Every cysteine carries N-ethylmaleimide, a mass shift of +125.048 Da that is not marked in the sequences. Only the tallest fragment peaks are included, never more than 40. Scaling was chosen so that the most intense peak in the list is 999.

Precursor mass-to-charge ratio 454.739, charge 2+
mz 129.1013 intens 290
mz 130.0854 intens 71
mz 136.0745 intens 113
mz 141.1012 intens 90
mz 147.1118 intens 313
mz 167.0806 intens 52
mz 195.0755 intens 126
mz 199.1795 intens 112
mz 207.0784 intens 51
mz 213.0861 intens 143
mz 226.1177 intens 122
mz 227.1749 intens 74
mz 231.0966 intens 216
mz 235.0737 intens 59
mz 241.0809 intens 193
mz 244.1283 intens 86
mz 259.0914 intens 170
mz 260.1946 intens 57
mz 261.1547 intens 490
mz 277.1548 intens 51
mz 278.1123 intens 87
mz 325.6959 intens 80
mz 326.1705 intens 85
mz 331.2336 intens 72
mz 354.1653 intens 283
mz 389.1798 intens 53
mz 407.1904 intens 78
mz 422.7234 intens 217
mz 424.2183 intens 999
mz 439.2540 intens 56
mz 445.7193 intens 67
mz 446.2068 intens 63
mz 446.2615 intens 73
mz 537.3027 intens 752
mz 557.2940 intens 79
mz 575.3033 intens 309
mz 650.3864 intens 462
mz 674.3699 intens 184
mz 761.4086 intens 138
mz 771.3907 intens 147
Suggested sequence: EELLYNK
Estimated probability: 0.99
Mods: none
Peaks accounted for:
ion	m/z
y3	424.2183
y4	537.3027
y2	261.1547
y5	650.3864
y1	147.1118
y1-18	129.1013
b3-18	354.1653
a2	231.0966
b2-18	241.0809
b2	259.0914
y6-18	761.4086
immonium Y	136.0745
internal LL-28	199.1795
internal YN	278.1123
y2-17	244.1283
y5^2	325.6959
y3-17	407.1904
internal LL	227.1749
y1-17	130.0854
internal LY	277.1548
Probably co-isolated: M(ox)SVEDALK [z=2] - b2 235.0737, y2 260.1946, y3 331.2336, y4 446.2615, y5 575.3033, y6 674.3699

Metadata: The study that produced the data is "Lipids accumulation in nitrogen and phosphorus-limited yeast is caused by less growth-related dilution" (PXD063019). Species listed for the study: Yarrowia lipolytica and Rhodotorula toruloides. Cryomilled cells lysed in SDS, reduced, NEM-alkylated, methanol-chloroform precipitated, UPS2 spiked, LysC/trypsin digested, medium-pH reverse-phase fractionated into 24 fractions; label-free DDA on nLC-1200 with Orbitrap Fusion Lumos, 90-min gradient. Recorded for this sample: strain: IFO0880; material: cells; method: label-free data-dependent acquisition, Orbitrap Fusion Lumos. Protease for the digest: trypsin. Fragmentation used: HCD.